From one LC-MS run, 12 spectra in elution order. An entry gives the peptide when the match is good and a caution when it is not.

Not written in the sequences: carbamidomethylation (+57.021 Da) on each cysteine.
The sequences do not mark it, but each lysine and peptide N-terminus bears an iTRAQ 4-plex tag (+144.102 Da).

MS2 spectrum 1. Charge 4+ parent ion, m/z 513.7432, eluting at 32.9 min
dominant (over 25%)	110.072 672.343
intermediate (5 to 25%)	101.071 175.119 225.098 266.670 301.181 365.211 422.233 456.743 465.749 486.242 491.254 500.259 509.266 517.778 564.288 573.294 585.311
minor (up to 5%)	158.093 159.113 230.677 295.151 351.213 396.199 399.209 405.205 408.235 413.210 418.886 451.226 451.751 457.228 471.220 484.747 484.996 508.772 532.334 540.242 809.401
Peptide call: KDS[Phospho]QNSSQHSVSSHR
How sure: confident, 99%
Fragment assignments: immonium Q 101.071 | immonium H 110.072 | y1-NH3 158.093 | y1 175.119 | int. HS 225.098 | b2^2+ 266.670 | y2-NH3 295.151 | b3-H3PO4^2+ 301.181 | b4-H3PO4^2+ 365.211 | y7-H2O^2+ 396.199 | y3 399.209 | y7^2+ 405.205 | b5-H3PO4^2+ 422.233 | b6-H3PO4^2+ 465.749 | b5^2+ 471.220 | y4 486.242 | b7-H3PO4^2+ 509.266 | b2 532.334 | b8-H3PO4^2+ 573.294 | y5 585.311 | y6 672.343 | y7 809.401

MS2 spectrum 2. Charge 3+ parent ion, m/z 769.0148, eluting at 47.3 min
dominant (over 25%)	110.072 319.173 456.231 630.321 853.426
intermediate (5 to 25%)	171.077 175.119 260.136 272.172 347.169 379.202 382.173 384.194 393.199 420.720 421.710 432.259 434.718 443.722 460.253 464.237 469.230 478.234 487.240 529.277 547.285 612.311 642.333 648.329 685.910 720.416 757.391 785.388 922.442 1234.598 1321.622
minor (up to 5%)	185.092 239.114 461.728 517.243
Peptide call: DSLSTHTSPSQS[Phospho]PNSVHGSR
How sure: confident, 98%
Fragment assignments: immonium H 110.072 | y1 175.119 | int. SP 185.092 | int. TH 239.114 | b1 260.136 | y3 319.173 | b2 347.169 | b6-H2O^2+ 384.194 | b6^2+ 393.199 | a3 432.259 | b7-H2O^2+ 434.718 | b7^2+ 443.722 | y4 456.231 | b3 460.253 | y9-H3PO4^2+ 461.728 | b8-H2O^2+ 478.234 | b8^2+ 487.240 | b4-H2O 529.277 | b4 547.285 | b5-H2O 630.321 | y6 642.333 | b5 648.329 | a6 757.391 | b6 785.388 | y8 853.426 | y9-H3PO4 922.442 | y12-H3PO4 1234.598 | y13-H3PO4 1321.622

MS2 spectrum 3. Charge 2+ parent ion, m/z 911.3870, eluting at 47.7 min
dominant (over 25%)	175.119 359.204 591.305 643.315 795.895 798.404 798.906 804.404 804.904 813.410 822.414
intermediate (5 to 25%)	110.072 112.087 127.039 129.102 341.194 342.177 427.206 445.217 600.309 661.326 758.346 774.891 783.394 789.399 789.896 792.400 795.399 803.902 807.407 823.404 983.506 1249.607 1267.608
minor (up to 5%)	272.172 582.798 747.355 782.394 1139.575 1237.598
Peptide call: SGSS[Phospho]PGLRDGSGT[Phospho]PSR
How sure: possible, 60%
Could also be: S[Phospho]GSSPGLRDGSGT[Phospho]PSR (unlikely, 10%); SGSS[Phospho]PGLRDGS[Phospho]GTPSR (unlikely, 5%); SGS[Phospho]SPGLRDGSGT[Phospho]PSR (unlikely, 5%)
Positional isomers that this scan does not fully resolve.
Fragment assignments (best match): immonium R-NH3 112.087 | y1 175.119 | y3-H2O 341.194 | y3-NH3 342.177 | y3 359.204 | b4-H3PO4 445.217 | y12-H3PO4^2+ 591.305 | y7-H3PO4 643.315 | y8-H3PO4 758.346 | b9-H3PO4 983.506

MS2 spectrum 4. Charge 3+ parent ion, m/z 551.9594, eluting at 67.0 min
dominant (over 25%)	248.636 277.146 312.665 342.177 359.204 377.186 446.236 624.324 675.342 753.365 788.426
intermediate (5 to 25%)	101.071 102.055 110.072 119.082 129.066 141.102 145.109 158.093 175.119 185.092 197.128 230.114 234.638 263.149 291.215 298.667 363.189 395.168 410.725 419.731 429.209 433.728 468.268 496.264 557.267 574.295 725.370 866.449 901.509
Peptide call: VDHGAEIITQSPSR
How sure: confident, 99%
Fragment assignments: immonium Q 101.071 | immonium E 102.055 | immonium H 110.072 | int. GA 129.066 | whole tag 145.109 | y1-NH3 158.093 | y1 175.119 | int. SP 185.092 | int. TQ 230.114 | b3^2+ 248.636 | b4^2+ 277.146 | b5^2+ 312.665 | y3-NH3 342.177 | b2 359.204 | b6^2+ 377.186 | int. HGAE 395.168 | y4-NH3 429.209 | b7^2+ 433.728 | y4 446.236 | a3 468.268 | b3 496.264 | y5-NH3 557.267 | y5 574.295 | b5 624.324 | y6 675.342 | a6 725.370 | b6 753.365 | y7 788.426 | b7 866.449 | y8 901.509

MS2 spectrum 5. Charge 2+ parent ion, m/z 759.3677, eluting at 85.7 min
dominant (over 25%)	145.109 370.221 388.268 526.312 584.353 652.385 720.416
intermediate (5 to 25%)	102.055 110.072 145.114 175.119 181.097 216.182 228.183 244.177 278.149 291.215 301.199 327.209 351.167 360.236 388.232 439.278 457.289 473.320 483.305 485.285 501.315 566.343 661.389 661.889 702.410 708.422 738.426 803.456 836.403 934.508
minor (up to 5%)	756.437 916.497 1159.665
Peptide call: VGSLT[Phospho]PPSS[Phospho]PK
How sure: probable, 95%
Fragment assignments: whole tag 145.109 | a1 216.182 | b1 244.177 | y1 291.215 | b2 301.199 | a3 360.236 | b3-H2O 370.221 | b3 388.232 | y2 388.268 | y3-H3PO4 457.289 | a4 473.320 | b4-H2O 483.305 | b4 501.315 | b5-H3PO4 584.353 | y6-H3PO4 738.426 | y6 836.403

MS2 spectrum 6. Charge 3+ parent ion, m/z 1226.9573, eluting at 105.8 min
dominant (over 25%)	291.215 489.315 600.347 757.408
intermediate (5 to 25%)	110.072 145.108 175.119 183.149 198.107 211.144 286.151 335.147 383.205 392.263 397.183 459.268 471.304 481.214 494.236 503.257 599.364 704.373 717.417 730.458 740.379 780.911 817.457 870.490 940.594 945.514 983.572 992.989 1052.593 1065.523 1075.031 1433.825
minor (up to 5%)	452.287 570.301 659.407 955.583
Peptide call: RGAAAADLLSSS[Phospho]PESQHGGTQPPGGGQPLLQPTK
How sure: possible, 45%
Could also be: RGAAAADLLS[Phospho]SSPESQHGGTQPPGGGQPLLQPTK (unlikely, 20%); RGAAAADLLSS[Phospho]SPESQHGGTQPPGGGQPLLQPTK (unlikely, 10%); RGAAAADLLSSSPES[Phospho]QHGGTQPPGGGQPLLQPTK (unlikely, 10%)
Positional isomers that this scan does not fully resolve.
Fragment assignments (best match): immonium H 110.072 | whole tag 145.108 | int. PL-CO 183.149 | int. PL 211.144 | y1 291.215 | y2 392.263 | int. PGGGQ 397.183 | int. QPLL 452.287 | y3-H2O 471.304 | y3 489.315 | int. PPGGGQ 494.236 | y4-H2O 599.364 | y4-NH3 600.347 | y13^2+ 717.417 | y5 730.458 | b7-NH3 740.379 | b7 757.408 | b8 870.490 | y7 940.594 | a9 955.583 | b9 983.572 | b10-H2O 1052.593 | y13 1433.825

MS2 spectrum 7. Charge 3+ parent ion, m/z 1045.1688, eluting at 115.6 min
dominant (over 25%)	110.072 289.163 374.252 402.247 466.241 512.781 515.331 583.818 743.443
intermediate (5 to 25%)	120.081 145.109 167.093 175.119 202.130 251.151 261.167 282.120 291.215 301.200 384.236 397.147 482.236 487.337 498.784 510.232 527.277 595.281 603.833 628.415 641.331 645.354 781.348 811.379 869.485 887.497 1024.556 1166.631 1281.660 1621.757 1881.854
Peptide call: GSIILDSGHLS[Phospho]TASSSDDLKGEEGSFR
How sure: likely, 70%
Could also be: GSIILDSGHLSTASS[Phospho]SDDLKGEEGSFR (unlikely, 10%); GSIILDSGHLSTASSS[Phospho]DDLKGEEGSFR (unlikely, 10%); GSIILDSGHLSTAS[Phospho]SSDDLKGEEGSFR (unlikely, 5%)
Positional isomers that this scan does not fully resolve.
Fragment assignments (best match): immonium H 110.072 | immonium F 120.081 | whole tag 145.109 | y1 175.119 | b1 202.130 | int. HL 251.151 | a2 261.167 | int. SGH 282.120 | b2 289.163 | a3 374.252 | b3-H2O 384.236 | int. DSGH 397.147 | b3 402.247 | y4 466.241 | a4 487.337 | b9^2+ 512.781 | b4 515.331 | y8^2+ 527.277 | y9^2+ 583.818 | y5 595.281 | b11-H3PO4^2+ 603.833 | b5 628.415 | y10^2+ 641.331 | b6 743.443 | y7 781.348 | b8-H2O 869.485 | b8 887.497 | b9 1024.556 | y9 1166.631 | y10 1281.660

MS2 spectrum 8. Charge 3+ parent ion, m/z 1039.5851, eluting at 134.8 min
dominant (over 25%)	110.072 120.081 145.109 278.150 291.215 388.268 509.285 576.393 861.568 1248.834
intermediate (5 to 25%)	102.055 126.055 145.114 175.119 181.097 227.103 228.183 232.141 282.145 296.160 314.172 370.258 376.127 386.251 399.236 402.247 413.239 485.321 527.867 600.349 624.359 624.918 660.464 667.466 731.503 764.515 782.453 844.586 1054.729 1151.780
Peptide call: SPPT[Phospho]PTALLS[Phospho]PTKEPPPLLAKPK
How sure: possible, 45%
Could also be: SPPT[Phospho]PT[Phospho]ALLSPTKEPPPLLAKPK (unlikely, 20%); SPPT[Phospho]PTALLSPT[Phospho]KEPPPLLAKPK (unlikely, 10%); SPPTPT[Phospho]ALLS[Phospho]PTKEPPPLLAKPK (unlikely, 10%)
Positional isomers that this scan does not fully resolve.
Fragment assignments (best match): immonium E 102.055 | whole tag 145.109 | int. EP 227.103 | b1 232.141 | y1 291.215 | y2-H2O 370.258 | int. PPT[Phospho] 376.127 | y2 388.268 | int. KE 402.247 | b4-H3PO4 509.285 | y7^2+ 527.867 | y8^2+ 576.393 | int. PTKE 600.349 | y9^2+ 624.918 | y3 660.464 | int. PLLAK 667.466 | y4 731.503 | int. PPLLAK 764.515 | y5 844.586 | y7 1054.729 | y8 1151.780 | y9 1248.834

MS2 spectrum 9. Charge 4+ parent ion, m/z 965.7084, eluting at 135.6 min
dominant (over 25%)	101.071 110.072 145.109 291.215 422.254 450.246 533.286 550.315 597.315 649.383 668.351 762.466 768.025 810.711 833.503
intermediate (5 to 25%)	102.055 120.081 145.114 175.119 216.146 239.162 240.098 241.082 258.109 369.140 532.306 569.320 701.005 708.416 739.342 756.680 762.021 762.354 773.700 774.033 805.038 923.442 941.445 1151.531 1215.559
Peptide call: ASFFAASDENHRPLS[Phospho]AASNSDQLEEQALVQMK
How sure: possible, 45%
Could also be: ASFFAASDENHRPLSAAS[Phospho]NSDQLEEQALVQMK (unlikely, 20%); ASFFAASDENHRPLSAASNS[Phospho]DQLEEQALVQMK (unlikely, 15%)
Positional isomers that this scan does not fully resolve.
Fragment assignments (best match): immonium Q 101.071 | immonium E 102.055 | immonium H 110.072 | immonium F 120.081 | whole tag 145.109 | b1 216.146 | int. EQ-H2O 240.098 | int. EQ 258.109 | y1 291.215 | y2 422.254 | b3 450.246 | y3-H2O 532.306 | y3-NH3 533.286 | y3 550.315 | a4 569.320 | b4 597.315 | y4 649.383 | b5 668.351 | y5 762.466 | y6 833.503 | b8-H2O 923.442 | b8 941.445 | b21-H3PO4^2+ 1151.531 | y31^3+ 1215.559

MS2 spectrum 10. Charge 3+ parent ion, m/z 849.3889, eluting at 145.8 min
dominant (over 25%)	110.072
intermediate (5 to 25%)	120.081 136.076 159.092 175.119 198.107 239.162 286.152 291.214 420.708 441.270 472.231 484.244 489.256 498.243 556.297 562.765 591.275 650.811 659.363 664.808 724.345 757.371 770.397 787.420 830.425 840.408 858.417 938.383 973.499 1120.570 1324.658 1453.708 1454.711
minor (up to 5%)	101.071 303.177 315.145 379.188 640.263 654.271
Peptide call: RAS[Phospho]DSNTHEGFFWQGLWQR
How sure: confident, 98%
Fragment assignments: immonium Q 101.071 | immonium H 110.072 | immonium F 120.081 | immonium W 159.092 | y1 175.119 | y2-NH3 286.152 | y2 303.177 | int. WQ 315.145 | b6-H3PO4^2+ 379.188 | b3-H3PO4 441.270 | y3-NH3 472.231 | y3 489.256 | b8-H3PO4^2+ 498.243 | b4-H3PO4 556.297 | b9-H3PO4^2+ 562.765 | b10-H3PO4^2+ 591.275 | b10^2+ 640.263 | b4 654.271 | y5 659.363 | b11-H3PO4^2+ 664.808 | b6-H3PO4 757.371 | y6-NH3 770.397 | y6 787.420 | b7-H3PO4 858.417 | b7-H2O 938.383 | y7 973.499 | y8 1120.570 | y10 1324.658 | y11 1453.708 | y11 isotope 1454.711

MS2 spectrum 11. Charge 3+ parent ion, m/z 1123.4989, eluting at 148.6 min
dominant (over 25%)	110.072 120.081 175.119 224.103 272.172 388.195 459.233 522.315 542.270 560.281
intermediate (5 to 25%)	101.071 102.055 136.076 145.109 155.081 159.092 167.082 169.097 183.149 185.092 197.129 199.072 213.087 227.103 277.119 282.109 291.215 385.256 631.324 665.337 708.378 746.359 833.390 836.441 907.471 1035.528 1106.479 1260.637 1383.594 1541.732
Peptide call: GGEATWSGSEFEISFPDS[Phospho]PGAQAQADHLPR
How sure: confident, 98%
Fragment assignments: immonium Q 101.071 | immonium E 102.055 | immonium H 110.072 | immonium F 120.081 | whole tag 145.109 | int. PG 155.081 | immonium W 159.092 | y1 175.119 | int. PD-CO 185.092 | int. PD 213.087 | y2 272.172 | int. EF 277.119 | y3 385.256 | b3 388.195 | b4 459.233 | y4 522.315 | b5-H2O 542.270 | b5 560.281 | y13-H3PO4^2+ 665.337 | y6 708.378 | b6 746.359 | b7 833.390 | y7 836.441 | y8 907.471 | y9 1035.528 | b10 1106.479 | y12 1260.637 | y15-H3PO4 1541.732

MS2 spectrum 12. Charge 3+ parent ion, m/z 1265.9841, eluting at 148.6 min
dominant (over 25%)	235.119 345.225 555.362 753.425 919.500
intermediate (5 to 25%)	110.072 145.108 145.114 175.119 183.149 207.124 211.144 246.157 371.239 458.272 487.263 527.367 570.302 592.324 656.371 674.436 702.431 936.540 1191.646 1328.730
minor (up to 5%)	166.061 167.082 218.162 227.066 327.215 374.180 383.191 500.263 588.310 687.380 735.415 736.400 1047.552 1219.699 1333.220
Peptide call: TVPLFPHPSVPSLS[Phospho]PTESKPALQPS[Phospho]PPTSPVR
How sure: possible, 55%
Could also be: TVPLFPHPSVPS[Phospho]LSPTESKPALQPS[Phospho]PPTSPVR (unlikely, 20%); TVPLFPHPSVPSLSPTES[Phospho]KPALQPS[Phospho]PPTSPVR (unlikely, 10%); TVPLFPHPSVPSLSPT[Phospho]ESKPALQPS[Phospho]PPTSPVR (unlikely, 5%)
Positional isomers that this scan does not fully resolve.
Fragment assignments (best match): immonium H 110.072 | whole tag 145.108 | y1 175.119 | int. PL-CO 183.149 | int. PH-CO 207.124 | int. PL 211.144 | a1 218.162 | int. PH 235.119 | b1 246.157 | b2-H2O 327.215 | b2 345.225 | y3 371.239 | int. PPTS 383.191 | y4 458.272 | a4 527.367 | b4 555.362 | int. PLFPH 592.324 | y6 656.371 | a5 674.436 | int. PTESK 687.380 | b5 702.431 | y7-H2O 735.415 | y7-NH3 736.400 | y7 753.425 | y9-H3PO4 919.500 | b7 936.540 | y10-H3PO4 1047.552 | b10 1219.699 | y13-H3PO4 1328.730

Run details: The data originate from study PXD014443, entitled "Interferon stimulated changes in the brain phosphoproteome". The biological material was derived from Mus musculus. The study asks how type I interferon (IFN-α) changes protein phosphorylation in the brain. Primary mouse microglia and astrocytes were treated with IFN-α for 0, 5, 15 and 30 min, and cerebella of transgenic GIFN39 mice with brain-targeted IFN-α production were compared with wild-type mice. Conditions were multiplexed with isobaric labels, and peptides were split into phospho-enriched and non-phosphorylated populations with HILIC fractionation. Recorded for this sample: material: primary astrocytes; extract: singly phosphorylated peptides; fraction: 2. The digesting enzyme was trypsin. Which instrument? Q Exactive.